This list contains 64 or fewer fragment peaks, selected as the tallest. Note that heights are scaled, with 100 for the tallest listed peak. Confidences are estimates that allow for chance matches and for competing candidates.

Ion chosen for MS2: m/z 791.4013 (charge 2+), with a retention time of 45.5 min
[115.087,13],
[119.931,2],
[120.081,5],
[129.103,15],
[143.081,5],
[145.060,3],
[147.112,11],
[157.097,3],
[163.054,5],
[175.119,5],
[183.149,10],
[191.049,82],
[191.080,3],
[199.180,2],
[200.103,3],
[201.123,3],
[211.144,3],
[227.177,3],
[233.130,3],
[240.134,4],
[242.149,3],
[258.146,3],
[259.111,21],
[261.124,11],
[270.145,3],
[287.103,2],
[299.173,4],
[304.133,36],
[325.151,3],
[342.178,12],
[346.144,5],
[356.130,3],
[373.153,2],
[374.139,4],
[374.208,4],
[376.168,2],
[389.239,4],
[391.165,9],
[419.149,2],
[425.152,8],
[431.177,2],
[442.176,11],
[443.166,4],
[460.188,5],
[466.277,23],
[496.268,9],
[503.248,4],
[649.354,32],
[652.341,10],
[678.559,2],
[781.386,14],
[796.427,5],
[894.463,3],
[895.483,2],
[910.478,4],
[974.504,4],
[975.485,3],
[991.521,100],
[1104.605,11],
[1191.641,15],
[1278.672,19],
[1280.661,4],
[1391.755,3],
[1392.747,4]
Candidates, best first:
#1 [+43.0058]-M[+15.9949]ISSLPIEADKYR (99%)
Calculated monoisotopic mass: 1580.7868 Da
Error: +0.8 ppm
Share of listed intensity explained: 61%
Backbone bonds with an ion: 10 of 12
Precursor neutral mass: 1580.788 Da
Interpreted peaks: 163.054 [a1], 175.119 [y1], 183.149 [LP-CO internal], 191.049 [b1], 201.123 [IS internal], 211.144 [LP internal], 240.134 [b2-CH4SO], 304.133 [b2], 373.153 [b3-H2O], 391.165 [b3], 460.188 [b4-H2O], 466.277 [y3], 496.268 [y8++], 652.341 [y5], 781.386 [y6], 894.463 [y7], 991.521 [y8], 1104.605 [y9], 1191.641 [y10], 1278.672 [y11], 1391.755 [y12], 1392.747 [y12 13C]

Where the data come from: Species: Homo sapiens. Recorded for this sample: material: lung tissue; clinical group: lung squamous cell carcinoma tumor; method: label-free LC-MS/MS, Q Exactive, basic reversed-phase fractionation; fraction: bRPLC fraction 10. The enzyme used for digestion was trypsin. Fragmentation used: HCD.